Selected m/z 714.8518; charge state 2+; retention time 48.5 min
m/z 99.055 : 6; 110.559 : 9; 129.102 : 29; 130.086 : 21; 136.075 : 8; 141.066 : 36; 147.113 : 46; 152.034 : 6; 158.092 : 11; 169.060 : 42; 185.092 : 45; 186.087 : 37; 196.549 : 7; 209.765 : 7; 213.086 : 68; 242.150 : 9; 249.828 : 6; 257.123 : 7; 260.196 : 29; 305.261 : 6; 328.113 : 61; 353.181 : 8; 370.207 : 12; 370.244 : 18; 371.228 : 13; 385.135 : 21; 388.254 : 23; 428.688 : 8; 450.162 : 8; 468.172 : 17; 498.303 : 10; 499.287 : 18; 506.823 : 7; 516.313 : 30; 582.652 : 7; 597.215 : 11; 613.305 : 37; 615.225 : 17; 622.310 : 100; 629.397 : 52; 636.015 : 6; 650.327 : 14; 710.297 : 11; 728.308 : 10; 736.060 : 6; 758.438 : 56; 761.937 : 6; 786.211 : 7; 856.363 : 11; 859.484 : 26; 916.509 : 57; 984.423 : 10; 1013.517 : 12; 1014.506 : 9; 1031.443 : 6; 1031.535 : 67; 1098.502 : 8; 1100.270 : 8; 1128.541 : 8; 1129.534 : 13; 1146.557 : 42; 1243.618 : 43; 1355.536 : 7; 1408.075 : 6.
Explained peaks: 147.113 = y1 +K; 260.196 = y2 +L; 388.254 = y3 +Q; 516.313 = y4 +Q; 629.397 = y5 +L; 758.438 = y6 +E; 859.484 = y7 +T; 916.509 = y8 +G; 1031.535 = y9 +D; 1146.557 = y10 +D; 1243.618 = y11 +P; 622.310 = y11++; 186.087 = b2 +AN; 129.102 = y1-H2O; 130.086 = y1-NH3; 370.244 = y3-H2O; 371.228 = y3-NH3; 498.303 = y4-H2O; 499.287 = y4-NH3; 1013.517 = y9-H2O; 1014.506 = y9-NH3; 1128.541 = y10-H2O; 1129.534 = y10-NH3; 613.305 = y11-H2O++; 169.060 = b2-NH3; 158.092 = a2; 185.092 = internal PD-CO; 213.086 = internal PD; 242.150 = internal LQ; 257.123 = internal QQ; 328.113 = internal PDD; 370.207 = internal LQQ; 385.135 = internal PDDG; 615.225 = internal PDDGTE
Rank 1: ANPDDGTELQQLK [0.99]
Molecular formula: C59H97N17O24 | Calculated mass: 1427.6892 Da | Precursor mass error: -0.1 ppm | Share of listed intensity explained: 80% | Taxon: Sparus aurata | Measured neutral mass: 1427.689 Da

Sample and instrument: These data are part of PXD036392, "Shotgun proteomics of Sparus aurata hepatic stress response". The origin of the sample is Sparus aurata. The enzyme used for digestion was trypsin. Tandem mass spectra were obtained on Q Exactive.